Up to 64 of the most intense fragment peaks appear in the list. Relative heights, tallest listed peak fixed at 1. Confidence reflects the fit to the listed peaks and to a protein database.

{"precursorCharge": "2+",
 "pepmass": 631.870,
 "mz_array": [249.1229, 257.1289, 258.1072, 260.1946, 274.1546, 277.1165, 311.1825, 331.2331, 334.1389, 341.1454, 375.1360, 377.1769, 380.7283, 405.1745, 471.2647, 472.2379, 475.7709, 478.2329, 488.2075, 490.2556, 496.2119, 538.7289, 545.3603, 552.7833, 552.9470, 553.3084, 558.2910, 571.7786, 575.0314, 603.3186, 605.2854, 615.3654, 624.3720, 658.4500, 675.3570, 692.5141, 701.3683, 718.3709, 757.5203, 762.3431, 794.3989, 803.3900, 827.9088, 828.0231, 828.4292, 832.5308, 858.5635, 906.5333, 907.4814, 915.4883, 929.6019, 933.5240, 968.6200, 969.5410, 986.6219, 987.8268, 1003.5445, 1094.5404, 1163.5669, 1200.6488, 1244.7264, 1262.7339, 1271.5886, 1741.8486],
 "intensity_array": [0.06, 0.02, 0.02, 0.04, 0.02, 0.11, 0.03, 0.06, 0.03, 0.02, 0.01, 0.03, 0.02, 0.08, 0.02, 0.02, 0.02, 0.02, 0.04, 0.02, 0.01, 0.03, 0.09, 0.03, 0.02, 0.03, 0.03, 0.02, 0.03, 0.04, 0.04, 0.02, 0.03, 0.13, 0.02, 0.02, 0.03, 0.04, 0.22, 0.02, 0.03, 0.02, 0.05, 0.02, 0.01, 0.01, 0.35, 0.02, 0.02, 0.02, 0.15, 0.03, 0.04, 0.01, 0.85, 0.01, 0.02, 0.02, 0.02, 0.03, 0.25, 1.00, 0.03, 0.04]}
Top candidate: FEGATVLK(hib)ALK 90%
PTMs: hydroxyisobutyrylation on K8
Molecular formula: C59H99N13O17
Monoisotopic mass: 1261.7282 Da
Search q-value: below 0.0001
Source protein: Prolyl 3-hydroxylase 2 (P3h2, Q8CG71)
Protein positions: 501-511
Observed mass: 1261.725 Da
Residues whose order the peaks leave open: F1-E2, L10-K11
Labelled peaks: {"a2": 249.12, "internal-EGA": 258.11, "y2": 260.19, "b2": 277.12, "y3": 331.23, "b3": 334.14, "b4": 405.17, "b5-18": 488.21, "y4": 545.36, "b6": 605.29, "y5": 658.45, "b7": 718.37, "y6": 757.52, "y7": 858.56, "b8-17": 915.49, "y8": 929.60, "y9-18": 968.62, "y9": 986.62, "b9": 1003.54, "parent": 1262.73}

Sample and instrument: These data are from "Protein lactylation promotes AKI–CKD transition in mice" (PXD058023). This sample is of Mus musculus origin. Sample conditions: material: kidney. Digestion enzyme: trypsin. Run on timsTOF Pro. Fragments with a clear isotope pattern were recalculated as singly charged ions.